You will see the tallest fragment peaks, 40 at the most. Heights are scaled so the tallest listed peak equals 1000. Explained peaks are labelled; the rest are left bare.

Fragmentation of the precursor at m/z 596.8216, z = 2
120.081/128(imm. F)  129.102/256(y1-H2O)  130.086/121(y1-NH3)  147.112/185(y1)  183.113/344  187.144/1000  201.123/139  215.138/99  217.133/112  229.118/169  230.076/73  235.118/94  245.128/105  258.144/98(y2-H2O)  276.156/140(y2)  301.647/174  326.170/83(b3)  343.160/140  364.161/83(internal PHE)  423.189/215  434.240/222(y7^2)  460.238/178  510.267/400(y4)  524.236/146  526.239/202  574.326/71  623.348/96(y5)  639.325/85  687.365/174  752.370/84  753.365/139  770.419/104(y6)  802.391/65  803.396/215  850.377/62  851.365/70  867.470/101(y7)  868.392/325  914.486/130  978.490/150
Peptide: [Gln->pyro-Glu]-QITPFLPHEK
Posterior probability: 99%
Other contenders: nothing close
Calculated mass: 1191.6288 Da | Mass error: -0.1 ppm | Matched intensity: 30% | Backbone bonds with an ion: 6 of 9 | Protein match: Fetuin-B (hrg.L, A0A1L8G9Z5) | Protein positions: 445-454 | Taxon: Xenopus laevis | Precursor neutral mass: 1191.629 Da | Residues whose order the peaks leave open: Q1-T3, P7-H8

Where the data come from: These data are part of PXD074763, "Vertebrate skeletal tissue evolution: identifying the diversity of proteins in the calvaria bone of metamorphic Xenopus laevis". Taxonomy: Xenopus laevis. Recorded for this sample: material: calvaria bone (frontoparietal); time: stage NF60 (metamorphic tadpole). Enzyme used for proteolysis: trypsin. MS/MS acquired on Q Exactive HF-X. Where isotope peaks gave a fragment's charge, it was converted to its singly charged m/z.